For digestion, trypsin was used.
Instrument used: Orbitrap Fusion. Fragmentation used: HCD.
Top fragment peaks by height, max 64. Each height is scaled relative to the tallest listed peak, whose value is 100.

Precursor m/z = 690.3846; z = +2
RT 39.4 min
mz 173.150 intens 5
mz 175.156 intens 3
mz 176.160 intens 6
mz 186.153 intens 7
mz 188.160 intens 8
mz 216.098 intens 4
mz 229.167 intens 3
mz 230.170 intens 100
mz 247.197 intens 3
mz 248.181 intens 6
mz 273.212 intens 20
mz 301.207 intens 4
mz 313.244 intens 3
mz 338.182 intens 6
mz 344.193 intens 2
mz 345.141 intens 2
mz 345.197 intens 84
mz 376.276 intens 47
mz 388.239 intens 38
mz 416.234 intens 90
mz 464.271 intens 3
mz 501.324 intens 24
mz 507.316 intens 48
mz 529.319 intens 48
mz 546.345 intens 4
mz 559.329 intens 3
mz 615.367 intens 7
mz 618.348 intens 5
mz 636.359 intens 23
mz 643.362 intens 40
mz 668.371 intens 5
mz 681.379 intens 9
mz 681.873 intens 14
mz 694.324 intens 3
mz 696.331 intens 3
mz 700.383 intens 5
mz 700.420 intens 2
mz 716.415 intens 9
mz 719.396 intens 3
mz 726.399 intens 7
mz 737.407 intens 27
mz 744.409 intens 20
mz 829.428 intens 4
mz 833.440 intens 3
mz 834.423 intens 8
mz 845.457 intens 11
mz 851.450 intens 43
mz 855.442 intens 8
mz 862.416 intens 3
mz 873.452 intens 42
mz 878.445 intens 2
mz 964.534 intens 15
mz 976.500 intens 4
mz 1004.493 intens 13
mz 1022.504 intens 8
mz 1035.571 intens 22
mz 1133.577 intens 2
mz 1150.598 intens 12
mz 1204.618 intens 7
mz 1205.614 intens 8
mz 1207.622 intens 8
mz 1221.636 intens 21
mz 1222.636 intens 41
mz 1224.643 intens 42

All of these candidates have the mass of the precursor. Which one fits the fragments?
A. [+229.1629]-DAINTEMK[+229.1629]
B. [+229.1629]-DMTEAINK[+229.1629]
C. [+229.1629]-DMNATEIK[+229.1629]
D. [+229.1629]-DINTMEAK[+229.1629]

Choice A, [+229.1629]-DAINTEMK[+229.1629]. Matched b and y ions: 14 for A, 4 for B, 4 for C and 4 for D.

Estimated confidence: near certain, 99%
Fragment assignments: y1 at 376.276, y2 at 507.316, y3 at 636.359, y4 at 737.407, y5 at 851.450, y6 at 964.534, y7 at 1035.571, b1 at 345.197, b2 at 416.234, b3 at 529.319, b4 at 643.362, b5 at 744.409, b6 at 873.452, b7 at 1004.493, y3-H2O at 618.348, y4-H2O at 719.396, y5-H2O at 833.440, y5-NH3 at 834.423, b5-H2O at 726.399, b6-H2O at 855.442, a2 at 388.239, a3 at 501.324, a4 at 615.367, a5 at 716.415, a6 at 845.457, a7 at 976.500, prec-H2O^2 at 681.379, prec-NH3^2 at 681.873, internal-NT at 216.098, internal-NTE at 345.141, tag ion at 230.170